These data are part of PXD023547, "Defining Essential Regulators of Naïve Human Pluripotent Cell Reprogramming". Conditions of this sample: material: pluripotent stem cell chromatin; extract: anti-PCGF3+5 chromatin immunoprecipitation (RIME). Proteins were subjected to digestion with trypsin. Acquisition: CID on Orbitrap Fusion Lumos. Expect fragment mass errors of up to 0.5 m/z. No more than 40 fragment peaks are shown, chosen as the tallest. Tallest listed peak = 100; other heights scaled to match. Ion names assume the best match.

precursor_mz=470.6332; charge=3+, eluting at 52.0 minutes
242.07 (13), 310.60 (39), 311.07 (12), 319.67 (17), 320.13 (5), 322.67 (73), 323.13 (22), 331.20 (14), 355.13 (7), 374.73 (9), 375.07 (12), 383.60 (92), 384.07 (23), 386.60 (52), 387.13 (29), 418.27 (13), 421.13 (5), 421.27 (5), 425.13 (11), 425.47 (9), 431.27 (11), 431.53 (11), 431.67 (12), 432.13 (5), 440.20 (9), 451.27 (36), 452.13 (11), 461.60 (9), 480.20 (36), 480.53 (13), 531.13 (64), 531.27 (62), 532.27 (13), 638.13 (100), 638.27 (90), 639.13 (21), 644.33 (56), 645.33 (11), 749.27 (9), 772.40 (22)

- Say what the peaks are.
  451.27  y(1)
383.60  y(4)++
440.20  y(5)++
418.27  b(1)
531.27  b(2)
644.33  b(3)
387.13  b(4)++
480.20  b(6)++
749.27  y(4)-NH3
374.73  y(4)-H2O++
431.27  y(5)-H2O++
452.13  y(1) isotope
532.27  b(2) isotope
645.33  b(3) isotope

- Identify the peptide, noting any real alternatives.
  [+304.2071]-LLLEGEK[+304.2071] (confidence 98%)

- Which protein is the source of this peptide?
  Nesprin-2 (SYNE2, Q8WXH0), residues 2140 to 2146.